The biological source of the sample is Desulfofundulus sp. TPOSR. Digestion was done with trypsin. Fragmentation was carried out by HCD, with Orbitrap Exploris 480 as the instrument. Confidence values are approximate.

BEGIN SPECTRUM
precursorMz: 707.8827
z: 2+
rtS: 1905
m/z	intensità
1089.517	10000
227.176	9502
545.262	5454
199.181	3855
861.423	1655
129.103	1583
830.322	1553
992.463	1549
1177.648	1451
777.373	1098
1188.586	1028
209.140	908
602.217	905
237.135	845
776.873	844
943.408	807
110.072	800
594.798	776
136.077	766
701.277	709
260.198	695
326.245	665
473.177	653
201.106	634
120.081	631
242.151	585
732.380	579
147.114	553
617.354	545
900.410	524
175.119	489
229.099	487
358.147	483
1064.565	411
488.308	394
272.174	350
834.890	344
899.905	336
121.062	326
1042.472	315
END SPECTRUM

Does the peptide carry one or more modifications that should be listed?
No reportable modification.

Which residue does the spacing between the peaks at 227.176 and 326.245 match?
The observed gap, 99.069, agrees with the residue mass of valine (V), 99.068.

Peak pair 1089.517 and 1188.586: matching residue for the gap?
Spacing 99.069 -> valine (V), residue mass 99.068.

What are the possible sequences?
ILVPMEDEVEIK (almost certain, 99%)

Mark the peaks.
147.11: y1, 260.20: y2, 488.31: y4, 617.35: y5, 732.38: y6, 861.42: y7, 992.46: y8, 1089.52: y9, 545.26: y9(2+), 1188.59: y10, 594.80: y10(2+), 227.18: b2, 326.25: b3, 129.10: y1-18, 199.18: a2, 358.15: internal PME, 602.22: internal PMEDE

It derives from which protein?
Transcription termination/antitermination protein NusG (nusG, A0A1M6LZQ8, Desulfofundulus thermosubterraneus), residues 42 to 53.

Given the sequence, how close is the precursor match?
Calc. m/z 707.8785, error +5.9 ppm.

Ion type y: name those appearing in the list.
y1, y2, y4, y5, y6, y7, y8, y9 and y10.

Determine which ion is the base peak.
m/z 1089.517 is assigned as y9, that is, the last 9 residues (PMEDEVEIK), charge 1+.